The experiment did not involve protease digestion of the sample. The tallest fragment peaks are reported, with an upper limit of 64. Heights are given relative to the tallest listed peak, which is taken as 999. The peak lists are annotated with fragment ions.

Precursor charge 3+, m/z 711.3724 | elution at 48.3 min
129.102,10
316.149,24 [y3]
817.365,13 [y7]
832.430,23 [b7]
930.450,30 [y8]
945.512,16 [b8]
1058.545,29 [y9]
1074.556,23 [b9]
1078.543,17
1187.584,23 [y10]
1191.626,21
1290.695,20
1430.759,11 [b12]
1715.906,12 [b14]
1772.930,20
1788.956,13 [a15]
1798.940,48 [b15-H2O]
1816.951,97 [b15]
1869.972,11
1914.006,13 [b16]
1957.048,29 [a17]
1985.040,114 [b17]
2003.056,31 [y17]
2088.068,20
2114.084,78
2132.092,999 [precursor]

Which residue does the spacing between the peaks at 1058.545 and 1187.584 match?
Measured gap 129.039 versus residue mass 129.043: a match to glutamate (E).

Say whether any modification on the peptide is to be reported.
None to report.

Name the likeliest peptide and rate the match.
ERGQIFTLEKLDRETPAE
Confidence in the match: confident
Close rivals: none

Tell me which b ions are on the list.
b7, b8, b9, b12, b14, b15, b16 and b17.

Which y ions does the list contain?
y3, y7, y8, y9, y10 and y17.

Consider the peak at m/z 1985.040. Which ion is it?
Assignment for m/z 1985.040: b17, i.e. the first 17 residues (ERGQIFTLEKLDRETPA), charge 1+.